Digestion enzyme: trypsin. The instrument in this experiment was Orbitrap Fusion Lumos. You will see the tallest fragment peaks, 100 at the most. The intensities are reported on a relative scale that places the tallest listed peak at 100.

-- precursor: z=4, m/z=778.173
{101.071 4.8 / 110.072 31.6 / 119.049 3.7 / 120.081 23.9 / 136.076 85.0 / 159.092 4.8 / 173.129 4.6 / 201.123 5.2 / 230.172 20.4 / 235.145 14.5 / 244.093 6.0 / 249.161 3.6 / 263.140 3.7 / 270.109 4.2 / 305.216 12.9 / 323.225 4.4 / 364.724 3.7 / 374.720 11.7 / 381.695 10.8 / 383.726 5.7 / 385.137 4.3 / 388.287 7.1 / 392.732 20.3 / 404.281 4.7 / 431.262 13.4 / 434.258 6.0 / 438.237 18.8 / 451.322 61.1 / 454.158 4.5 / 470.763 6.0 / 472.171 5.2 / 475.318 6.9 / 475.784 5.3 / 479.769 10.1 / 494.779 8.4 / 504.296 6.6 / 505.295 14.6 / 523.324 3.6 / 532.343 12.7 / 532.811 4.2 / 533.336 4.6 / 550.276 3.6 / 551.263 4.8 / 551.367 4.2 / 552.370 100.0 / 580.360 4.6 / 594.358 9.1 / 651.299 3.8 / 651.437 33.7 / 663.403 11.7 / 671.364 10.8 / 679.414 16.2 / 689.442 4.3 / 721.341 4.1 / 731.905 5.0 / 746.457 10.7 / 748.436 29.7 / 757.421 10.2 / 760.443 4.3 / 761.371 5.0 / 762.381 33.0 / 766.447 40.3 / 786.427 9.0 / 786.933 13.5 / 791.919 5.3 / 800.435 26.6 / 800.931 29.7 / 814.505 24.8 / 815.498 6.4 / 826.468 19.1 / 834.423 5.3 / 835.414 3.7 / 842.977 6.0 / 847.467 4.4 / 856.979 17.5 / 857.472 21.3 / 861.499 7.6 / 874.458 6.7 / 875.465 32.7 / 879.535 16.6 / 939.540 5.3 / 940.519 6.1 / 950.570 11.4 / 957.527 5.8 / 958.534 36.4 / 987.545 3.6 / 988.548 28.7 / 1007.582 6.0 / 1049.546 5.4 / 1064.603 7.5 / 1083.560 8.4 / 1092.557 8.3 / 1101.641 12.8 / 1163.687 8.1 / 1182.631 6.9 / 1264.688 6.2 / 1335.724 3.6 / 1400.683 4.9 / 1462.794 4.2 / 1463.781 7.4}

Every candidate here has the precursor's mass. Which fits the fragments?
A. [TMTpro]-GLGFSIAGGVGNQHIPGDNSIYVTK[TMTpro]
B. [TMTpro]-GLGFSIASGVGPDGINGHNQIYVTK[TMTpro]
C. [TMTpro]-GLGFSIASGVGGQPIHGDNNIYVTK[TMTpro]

Select A ([TMTpro]-GLGFSIAGGVGNQHIPGDNSIYVTK[TMTpro]). Count of matched b and y ions: 16 for A, 11 for B and 10 for C.

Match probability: 90%
Assignments: 101.07 is imm Q | 110.07 is imm H | 120.08 is imm F | 136.08 is imm Y | 173.13 is int(SI-CO) | 201.12 is int(SI) | 235.15 is int(YV-CO) | 263.14 is int(YV) | 270.11 is int(PGD) | 305.22 is whole tag | 451.32 is y1+ | 475.32 is b2+ | 532.34 is b3+ | 552.37 is y2+ | 651.44 is y3+ | 679.41 is b4+ | 748.44 is b5-H2O+ | 766.45 is b5+ | 791.92 is b14-NH3++ | 800.44 is b14++ | 800.93 is b14++ 13C | 814.51 is y4+ | 856.98 is b15++ | 879.54 is b6+ | 950.57 is b7+ | 1007.58 is b8+ | 1064.60 is b9+ | 1083.56 is b20-NH3++ | 1163.69 is b10+ | 1462.79 is b13+
Probably mixed in: [TMTpro]-EAPC[Carbamidomethyl]ILIYIPDGHTK[TMTpro] (3+, m/z 779.11): 505.30 is b2+ | 746.46 is y4+ | 762.38 is b4+ | 875.47 is b5+ | 958.53 is y6+ | 988.55 is b6+ | 1101.64 is b7+